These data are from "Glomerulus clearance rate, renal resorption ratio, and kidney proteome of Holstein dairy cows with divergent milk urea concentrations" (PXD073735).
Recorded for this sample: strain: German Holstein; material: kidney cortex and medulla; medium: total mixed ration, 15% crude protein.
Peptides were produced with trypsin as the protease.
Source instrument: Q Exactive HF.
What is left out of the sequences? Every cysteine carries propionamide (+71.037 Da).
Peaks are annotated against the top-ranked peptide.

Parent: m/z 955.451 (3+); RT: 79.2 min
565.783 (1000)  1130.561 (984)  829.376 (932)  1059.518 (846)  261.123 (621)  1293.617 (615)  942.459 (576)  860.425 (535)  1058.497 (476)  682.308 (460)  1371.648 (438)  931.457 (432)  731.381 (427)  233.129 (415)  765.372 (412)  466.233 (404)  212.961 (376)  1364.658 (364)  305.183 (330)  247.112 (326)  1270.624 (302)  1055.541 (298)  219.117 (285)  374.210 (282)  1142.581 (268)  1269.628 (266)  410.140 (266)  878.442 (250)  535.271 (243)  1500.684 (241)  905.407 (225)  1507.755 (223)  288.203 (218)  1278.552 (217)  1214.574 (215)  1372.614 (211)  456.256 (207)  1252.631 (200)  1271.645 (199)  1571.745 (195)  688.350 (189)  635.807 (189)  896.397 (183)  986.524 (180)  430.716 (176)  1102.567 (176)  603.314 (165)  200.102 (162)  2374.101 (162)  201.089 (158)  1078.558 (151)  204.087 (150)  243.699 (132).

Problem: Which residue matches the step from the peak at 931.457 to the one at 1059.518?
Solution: Difference 128.061, in line with glutamine (Q) (residue mass 128.059).

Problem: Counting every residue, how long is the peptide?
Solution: 25 residues in total.

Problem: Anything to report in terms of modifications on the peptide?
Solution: The answer is yes: oxidation on M20.

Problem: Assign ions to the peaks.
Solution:
200.102	int(AQ)
201.089	int(EA)
305.183	y3
430.716	b7^2+
456.256	b4
466.233	b8^2+
535.271	y5
565.783	b10^2+
603.314	b5
682.308	y6
731.381	b6
765.372	y7-CH4SO
829.376	y7
860.425	b7
896.397	b16-H2O^2+
905.407	b16^2+
931.457	b8
942.459	y8
1055.541	y9
1059.518	b9
1102.567	a10
1130.561	b10
1142.581	y10
1293.617	b11
1364.658	b12
1371.648	y12
1500.684	y13
1571.745	y14

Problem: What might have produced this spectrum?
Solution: RAVEFQEAQAYAEDNSLLFM(ox)ETSAK
Posterior probability: 0.99

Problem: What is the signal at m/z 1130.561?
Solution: The peak at m/z 1130.561 comes from b10, that is, the first 10 residues (RAVEFQEAQA), charge 1+.

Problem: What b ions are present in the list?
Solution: b4, b5, b6, b7, b8, b9, b10, b11, b12 and b16.

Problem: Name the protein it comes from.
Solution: Ras-related protein Rab-5C (RAB5C, Q58DS9), residues 142 to 166.